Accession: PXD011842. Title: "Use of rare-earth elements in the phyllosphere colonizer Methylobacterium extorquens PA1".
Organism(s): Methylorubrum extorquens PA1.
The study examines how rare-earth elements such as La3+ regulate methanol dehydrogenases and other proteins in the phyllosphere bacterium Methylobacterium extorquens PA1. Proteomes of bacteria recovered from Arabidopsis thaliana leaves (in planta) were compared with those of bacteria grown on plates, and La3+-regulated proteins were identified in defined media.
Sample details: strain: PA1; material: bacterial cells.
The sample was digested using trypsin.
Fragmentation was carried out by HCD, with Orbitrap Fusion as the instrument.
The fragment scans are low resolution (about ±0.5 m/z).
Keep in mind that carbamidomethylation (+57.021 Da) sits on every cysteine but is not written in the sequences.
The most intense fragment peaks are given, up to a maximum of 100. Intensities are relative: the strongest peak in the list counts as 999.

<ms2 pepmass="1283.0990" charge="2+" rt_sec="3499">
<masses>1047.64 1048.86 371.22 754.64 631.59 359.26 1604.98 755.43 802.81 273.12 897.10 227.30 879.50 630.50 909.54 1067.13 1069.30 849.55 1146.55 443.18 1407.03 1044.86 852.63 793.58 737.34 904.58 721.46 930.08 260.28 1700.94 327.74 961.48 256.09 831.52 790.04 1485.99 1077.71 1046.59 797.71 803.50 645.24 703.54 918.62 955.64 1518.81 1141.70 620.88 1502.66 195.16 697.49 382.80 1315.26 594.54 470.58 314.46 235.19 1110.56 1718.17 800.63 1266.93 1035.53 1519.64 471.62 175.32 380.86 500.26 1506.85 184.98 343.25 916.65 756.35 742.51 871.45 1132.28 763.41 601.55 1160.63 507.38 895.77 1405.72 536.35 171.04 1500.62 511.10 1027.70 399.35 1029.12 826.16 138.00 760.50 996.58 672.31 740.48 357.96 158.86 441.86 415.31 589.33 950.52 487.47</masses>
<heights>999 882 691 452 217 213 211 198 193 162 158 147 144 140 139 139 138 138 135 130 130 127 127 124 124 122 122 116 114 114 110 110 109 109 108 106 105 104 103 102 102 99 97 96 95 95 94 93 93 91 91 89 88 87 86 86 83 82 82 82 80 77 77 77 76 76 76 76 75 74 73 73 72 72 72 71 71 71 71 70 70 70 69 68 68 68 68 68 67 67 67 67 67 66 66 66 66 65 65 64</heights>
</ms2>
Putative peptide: GMADDETQPNTATSVPPVGPNDPVR, 0.90
Mods: none; Formula: C106H169N31O41S; Precursor error: +0.8 ppm; Share of listed intensity explained: 29%; Backbone bonds with an ion: 10 of 24; Taxon: Methylorubrum extorquens; Precursor neutral mass: 2564.183 Da; Residues whose order the peaks leave open: G1-A3, D4-N10, A12-S14, P17-V18, P20-D22, P23-V24
Assignments: 175.32: y1; 371.22: y3; 697.49: y6; 754.64: y7; 950.52: y9; 1047.64: y10; 1146.55: y11; 1405.72: y14; 703.54: y14++; 1506.85: y15; 260.28: b3; 1160.63: b11; 1518.81: b15; 256.09: y2-H2O; 737.34: y7-NH3; 1700.94: y17-NH3; 171.04: b2-H2O; 1500.62: b15-H2O; 1519.64: b15 isotope